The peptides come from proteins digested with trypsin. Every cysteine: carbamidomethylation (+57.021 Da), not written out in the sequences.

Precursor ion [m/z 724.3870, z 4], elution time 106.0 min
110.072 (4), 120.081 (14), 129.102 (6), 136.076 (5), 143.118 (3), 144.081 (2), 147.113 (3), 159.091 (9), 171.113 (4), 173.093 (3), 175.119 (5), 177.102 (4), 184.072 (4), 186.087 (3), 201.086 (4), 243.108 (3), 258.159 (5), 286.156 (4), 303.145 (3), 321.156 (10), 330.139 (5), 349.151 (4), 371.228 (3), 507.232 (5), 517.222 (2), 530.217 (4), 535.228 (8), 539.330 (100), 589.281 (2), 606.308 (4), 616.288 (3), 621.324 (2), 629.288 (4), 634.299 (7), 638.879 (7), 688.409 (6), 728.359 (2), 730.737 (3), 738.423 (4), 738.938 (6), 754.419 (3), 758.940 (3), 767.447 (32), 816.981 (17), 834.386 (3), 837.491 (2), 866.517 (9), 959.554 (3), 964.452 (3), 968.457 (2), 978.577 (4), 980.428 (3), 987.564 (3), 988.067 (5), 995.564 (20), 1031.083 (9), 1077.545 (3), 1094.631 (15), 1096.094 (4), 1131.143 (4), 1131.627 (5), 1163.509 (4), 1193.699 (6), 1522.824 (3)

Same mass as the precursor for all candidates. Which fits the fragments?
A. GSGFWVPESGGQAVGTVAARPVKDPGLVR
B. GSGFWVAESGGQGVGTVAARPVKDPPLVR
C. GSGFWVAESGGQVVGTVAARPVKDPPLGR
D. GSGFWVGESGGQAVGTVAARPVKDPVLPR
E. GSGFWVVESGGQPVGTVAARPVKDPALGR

C fits best.

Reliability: 99%
Fragment annotation:
immonium F 120.081
int VA-CO 143.118
immonium W 159.091
int VA 171.113
int AE-CO 173.093
y1 175.119
b3-H2O 184.072
int GQ 186.087
int AE 201.086
int GGQ 243.108
int WV-CO 258.159
int WV 286.156
a4 321.156
int SGGQ 330.139
b4 349.151
a5 507.232
b5-H2O 517.222
b5 535.228
y5 539.330
b6-H2O 616.288
b6 634.299
y12^2 638.879
y13^2 688.409
y22^3 730.737
y14^2 738.938
y23^3 754.419
y15-NH3^2 758.940
y15^2 767.447
y16^2 816.981
b8 834.386
y17^2 866.517
y9 978.577
y20^2 987.564
y20^2 M+1 988.067
y21^2 1031.083
b12 1163.509